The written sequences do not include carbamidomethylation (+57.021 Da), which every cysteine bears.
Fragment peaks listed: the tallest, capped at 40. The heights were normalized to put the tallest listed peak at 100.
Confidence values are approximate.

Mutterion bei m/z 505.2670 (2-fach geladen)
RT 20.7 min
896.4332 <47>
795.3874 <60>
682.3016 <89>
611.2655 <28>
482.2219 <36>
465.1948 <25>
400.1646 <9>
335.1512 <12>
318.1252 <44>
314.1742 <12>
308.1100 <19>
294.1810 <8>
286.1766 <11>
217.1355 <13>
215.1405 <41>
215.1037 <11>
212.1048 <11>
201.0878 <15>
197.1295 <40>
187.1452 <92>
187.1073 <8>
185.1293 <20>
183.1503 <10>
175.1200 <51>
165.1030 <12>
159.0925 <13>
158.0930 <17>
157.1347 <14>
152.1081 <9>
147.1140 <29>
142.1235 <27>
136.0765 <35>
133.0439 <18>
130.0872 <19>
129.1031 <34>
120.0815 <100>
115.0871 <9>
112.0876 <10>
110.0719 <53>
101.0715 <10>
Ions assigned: 112.0876 = imm(R-NH3), 120.0815 = imm(F), 133.0439 = imm(C(cam)), 157.1347 = int LA-CO, 158.0930 = y1-NH3, 175.1200 = y1, 185.1293 = int LA, 187.1452 = a2, 197.1295 = b2-H2O, 201.0878 = int AE, 215.1405 = b2, 286.1766 = int TLA, 308.1100 = int FC, 314.1742 = int LAE, 318.1252 = y2-NH3, 335.1512 = y2, 465.1948 = y3-NH3, 482.2219 = y3, 611.2655 = y4, 682.3016 = y5, 795.3874 = y6, 896.4332 = y7
Plausible peptides:
1. ITLAEFCR (prob. 99%)
Elemental formula: C44H72N12O13S
Precursor error: +13.1 ppm
Explained intensity: 71%
Backbone bonds with an ion: 7 of 7
Protein match: Tegument antigen (CSKR_100329, A0A8T1MJ79)
Position in protein: 56-63
Taxon: Clonorchis sinensis
Order taken from the database: none

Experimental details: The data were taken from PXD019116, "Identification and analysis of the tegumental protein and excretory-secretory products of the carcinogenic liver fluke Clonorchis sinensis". The study covers Rattus norvegicus and Clonorchis sinensis. Recorded for this sample: time: adult stage. Proteolysis: trypsin. These spectra were measured on LTQ Orbitrap Elite.